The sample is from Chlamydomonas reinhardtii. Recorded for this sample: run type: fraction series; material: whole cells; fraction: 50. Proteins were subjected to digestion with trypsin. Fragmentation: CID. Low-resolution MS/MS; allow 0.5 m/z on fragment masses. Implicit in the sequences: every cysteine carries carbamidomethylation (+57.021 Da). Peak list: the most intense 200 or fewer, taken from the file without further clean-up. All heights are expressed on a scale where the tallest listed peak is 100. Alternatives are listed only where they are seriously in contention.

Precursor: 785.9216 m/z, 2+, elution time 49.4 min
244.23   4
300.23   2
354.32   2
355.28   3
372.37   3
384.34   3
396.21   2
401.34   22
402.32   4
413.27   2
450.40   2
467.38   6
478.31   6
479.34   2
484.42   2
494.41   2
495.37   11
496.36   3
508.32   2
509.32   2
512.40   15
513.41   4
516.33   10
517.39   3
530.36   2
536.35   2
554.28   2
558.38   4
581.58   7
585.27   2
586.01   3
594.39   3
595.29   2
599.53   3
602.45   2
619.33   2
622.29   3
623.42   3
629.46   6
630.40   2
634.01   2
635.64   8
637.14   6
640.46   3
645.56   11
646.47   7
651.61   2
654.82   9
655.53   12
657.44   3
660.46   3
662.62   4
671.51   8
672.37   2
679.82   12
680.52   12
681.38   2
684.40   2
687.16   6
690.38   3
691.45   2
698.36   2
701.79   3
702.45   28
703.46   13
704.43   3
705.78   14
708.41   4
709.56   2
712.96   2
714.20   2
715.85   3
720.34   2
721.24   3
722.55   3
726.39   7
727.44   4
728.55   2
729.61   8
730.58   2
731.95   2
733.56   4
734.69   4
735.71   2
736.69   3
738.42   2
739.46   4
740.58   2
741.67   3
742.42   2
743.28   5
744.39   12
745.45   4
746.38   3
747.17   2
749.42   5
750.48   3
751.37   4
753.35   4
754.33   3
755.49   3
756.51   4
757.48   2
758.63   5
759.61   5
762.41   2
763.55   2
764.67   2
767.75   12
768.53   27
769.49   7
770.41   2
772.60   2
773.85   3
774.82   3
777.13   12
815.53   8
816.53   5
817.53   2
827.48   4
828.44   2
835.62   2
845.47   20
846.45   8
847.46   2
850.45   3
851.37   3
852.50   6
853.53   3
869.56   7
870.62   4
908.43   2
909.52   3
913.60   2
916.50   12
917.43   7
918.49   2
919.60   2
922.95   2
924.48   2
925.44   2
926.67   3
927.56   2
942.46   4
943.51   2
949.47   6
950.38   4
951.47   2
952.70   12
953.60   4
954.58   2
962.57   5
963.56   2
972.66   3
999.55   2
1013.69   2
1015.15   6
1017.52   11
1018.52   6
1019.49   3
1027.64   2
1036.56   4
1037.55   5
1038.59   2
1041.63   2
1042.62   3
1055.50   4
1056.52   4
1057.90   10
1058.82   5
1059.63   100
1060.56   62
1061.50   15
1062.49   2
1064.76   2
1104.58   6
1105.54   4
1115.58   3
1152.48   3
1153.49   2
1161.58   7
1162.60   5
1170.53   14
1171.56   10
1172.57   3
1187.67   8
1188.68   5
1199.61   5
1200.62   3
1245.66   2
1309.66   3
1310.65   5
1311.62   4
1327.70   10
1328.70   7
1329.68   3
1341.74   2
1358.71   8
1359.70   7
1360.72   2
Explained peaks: 1059.63 -> y9 | 1060.56 -> y9 M+1 | 702.45 -> y6 | 512.40 -> b5 | 703.46 -> y6 M+1 | 777.13 -> parent-H2O++ | 679.82 -> y12++ | 645.56 -> y5 | 495.37 -> b5-NH3 | 1327.70 -> b12 | 1187.67 -> y10 | 1358.71 -> y12 | 815.53 -> y7 | 1359.70 -> y12 M+1 | 1328.70 -> b12 M+1 | 869.56 -> b8 | 852.50 -> b8-NH3 | 816.53 -> y7 M+1 | 962.57 -> y8 | 1188.68 -> y10 M+1 | 1199.61 -> b11 | 739.46 -> b7-NH3 | 558.38 -> y4 | 756.51 -> b7 | 513.41 -> b5 M+1 | 870.62 -> b8 M+1 | 244.23 -> y2 | 909.52 -> b9-NH3 | 1200.62 -> b11 M+1 | 853.53 -> b8-NH3 M+1 | 384.34 -> b4 | 926.67 -> b9 | 355.28 -> y3-NH3 | 496.36 -> b5-NH3 M+1 | 1042.62 -> y9-NH3 | 372.37 -> y3 | 963.56 -> y8 M+1 | 738.42 -> b7-H2O | 1013.69 -> b10 | 354.32 -> y3-H2O | 740.58 -> b7-NH3 M+1 | 757.48 -> b7 M+1
Assignment: LVGNQPFLGSWQPK, 0.99
Mods: none
Calculated mass: 1569.8304 Da
Error: -1.1 ppm
Bond coverage: 10 of 13
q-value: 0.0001
Protein: CBM20 domain-containing protein (CHLRE_17g719900v5, A0A2K3CQ83)
Protein's organism: Chlamydomonas reinhardtii
Neutral mass: 1569.829 Da
Residues the ladder does not order: L1-V2, G3-N4, P13-K14